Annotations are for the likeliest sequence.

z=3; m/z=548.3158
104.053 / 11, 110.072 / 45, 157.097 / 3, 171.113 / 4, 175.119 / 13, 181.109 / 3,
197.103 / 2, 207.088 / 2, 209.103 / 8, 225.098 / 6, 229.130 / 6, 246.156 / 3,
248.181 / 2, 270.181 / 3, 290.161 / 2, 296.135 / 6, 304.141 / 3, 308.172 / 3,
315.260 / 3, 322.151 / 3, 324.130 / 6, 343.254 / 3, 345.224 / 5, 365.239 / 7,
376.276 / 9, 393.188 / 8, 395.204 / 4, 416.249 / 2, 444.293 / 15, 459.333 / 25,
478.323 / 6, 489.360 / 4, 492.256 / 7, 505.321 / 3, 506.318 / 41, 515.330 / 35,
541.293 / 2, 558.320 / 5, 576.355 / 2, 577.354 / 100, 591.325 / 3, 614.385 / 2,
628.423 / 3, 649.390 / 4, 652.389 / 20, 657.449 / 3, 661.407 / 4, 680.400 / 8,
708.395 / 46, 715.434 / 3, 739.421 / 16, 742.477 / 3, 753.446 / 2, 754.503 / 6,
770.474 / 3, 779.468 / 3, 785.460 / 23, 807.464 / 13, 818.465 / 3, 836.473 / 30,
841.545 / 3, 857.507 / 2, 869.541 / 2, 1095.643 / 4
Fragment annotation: 175.119: y1 +R | 246.156: y2 +A | 345.224: y3 +V | 444.293: y4 +V | 515.330: y5 +A | 652.389: y6 +H | 739.421: y7 +S | 836.473: y8 +P | 506.318: b2 +[+229.1629]-YL | 577.354: b3 +A | 708.395: b4 +M | 807.464: b5 +V | 229.130: y2-17 | 818.465: y8-18 | 591.325: b9-18^2+ | 365.239: a1 | 478.323: a2 | 680.400: a4 | 779.468: a5 | 171.113: internal AV | 181.109: internal HA-28 | 197.103: internal SH-28 | 207.088: internal SH-18 | 209.103: internal HA | 225.098: internal SH | 270.181: internal AVV | 296.135: internal SHA | 304.141: internal PSH-18 | 308.172: internal HAV | 322.151: internal PSH | 393.188: internal PSHA | 395.204: internal SHAV | 492.256: internal PSHAV | 104.053: imm M | 110.072: imm H
Sequences that fit:
- [+229.1629]-YLAMVPSHAVVAR: high
Modified residues: a TMT 6/10/11-plex tag on the N-terminus
Precursor error: +1.7 ppm
Explained intensity: 78%
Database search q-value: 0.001
Source protein: Serotransferrin (TF, Q29443)
Protein positions: 265-277
Species: Bos taurus
Precursor neutral mass: 1641.926 Da
Order not fixed by the main ion series: Y1-L2

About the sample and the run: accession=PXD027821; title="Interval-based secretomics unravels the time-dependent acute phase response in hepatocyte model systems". Sample from Homo sapiens. The digesting enzyme was trypsin. What were the spectra measured on? Q Exactive.